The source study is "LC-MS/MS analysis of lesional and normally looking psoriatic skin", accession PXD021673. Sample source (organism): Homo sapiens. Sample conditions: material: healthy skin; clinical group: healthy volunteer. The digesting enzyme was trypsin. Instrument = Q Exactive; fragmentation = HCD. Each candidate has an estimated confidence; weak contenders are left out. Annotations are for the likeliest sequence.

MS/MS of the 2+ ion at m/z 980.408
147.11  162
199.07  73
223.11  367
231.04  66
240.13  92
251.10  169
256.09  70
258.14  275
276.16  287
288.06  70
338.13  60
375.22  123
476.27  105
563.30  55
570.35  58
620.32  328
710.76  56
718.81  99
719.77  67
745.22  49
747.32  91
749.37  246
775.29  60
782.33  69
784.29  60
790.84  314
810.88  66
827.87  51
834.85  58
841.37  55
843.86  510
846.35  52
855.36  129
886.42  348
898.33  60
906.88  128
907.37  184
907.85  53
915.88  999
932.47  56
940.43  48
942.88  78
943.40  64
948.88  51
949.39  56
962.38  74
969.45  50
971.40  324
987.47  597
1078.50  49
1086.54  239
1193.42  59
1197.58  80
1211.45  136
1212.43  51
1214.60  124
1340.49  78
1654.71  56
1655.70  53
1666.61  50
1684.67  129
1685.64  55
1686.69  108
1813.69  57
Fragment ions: y1 = 147.11; a2 = 223.11; b2 = 251.10; y2-18 = 258.14; y2 = 276.16; b3 = 338.13; y3 = 375.22; y4 = 476.27; y5 = 563.30; y6 = 620.32; y7 = 749.37; b12-18^2 = 784.29; y13-18^2 = 846.35; y13^2 = 855.36; y8 = 886.42; y9-18 = 969.45; precursor-18^2 = 971.40; y9 = 987.47; y10 = 1086.54; y11-17 = 1197.58; b8 = 1211.45; y11 = 1214.60; b9 = 1340.49; b13 = 1684.67; b14 = 1813.69
Best match: SYSC(+305.07)QVTHEGSTVEK
Match probability: 90%
Chemical formula: C78H122N22O33S2; Cleavages seen: 13 of 14; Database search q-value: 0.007; Observed mass: 1958.801 Da; Order not fixed by the main ion series: S1-Y2